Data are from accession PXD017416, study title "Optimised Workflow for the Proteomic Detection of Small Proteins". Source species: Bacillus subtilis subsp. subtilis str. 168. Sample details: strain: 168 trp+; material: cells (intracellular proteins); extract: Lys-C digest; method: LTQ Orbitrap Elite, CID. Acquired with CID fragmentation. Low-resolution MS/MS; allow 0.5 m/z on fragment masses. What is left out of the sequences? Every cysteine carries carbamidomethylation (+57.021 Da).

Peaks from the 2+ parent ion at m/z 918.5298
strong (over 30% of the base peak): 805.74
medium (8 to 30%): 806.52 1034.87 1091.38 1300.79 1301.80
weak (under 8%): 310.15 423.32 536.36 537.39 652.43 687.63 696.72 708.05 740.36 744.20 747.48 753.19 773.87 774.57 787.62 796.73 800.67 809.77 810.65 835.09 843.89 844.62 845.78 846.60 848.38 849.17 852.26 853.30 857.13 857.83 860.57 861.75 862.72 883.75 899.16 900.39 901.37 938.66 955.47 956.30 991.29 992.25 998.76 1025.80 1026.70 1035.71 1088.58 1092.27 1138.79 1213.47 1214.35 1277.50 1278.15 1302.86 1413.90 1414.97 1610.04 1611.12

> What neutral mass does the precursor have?
1835.045 Da, the result of (m/z minus 1.00728) times 2.

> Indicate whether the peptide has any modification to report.
No.

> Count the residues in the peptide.
Length: 17 residues.

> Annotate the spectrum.
* 747.48 = y7
* 860.57 = y8
* 1300.79 = y12
* 1413.90 = y13
* 1610.04 = y15
* 805.74 = y15++
* 423.32 = b4
* 1301.80 = y12 isotope
* 1414.97 = y13 isotope

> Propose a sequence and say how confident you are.
ILPVLPDDLIERATASL
ID confidence: 99%

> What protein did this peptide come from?
NADH dehydrogenase-like protein YjlD (yjlD, P80861), residues 202 to 218.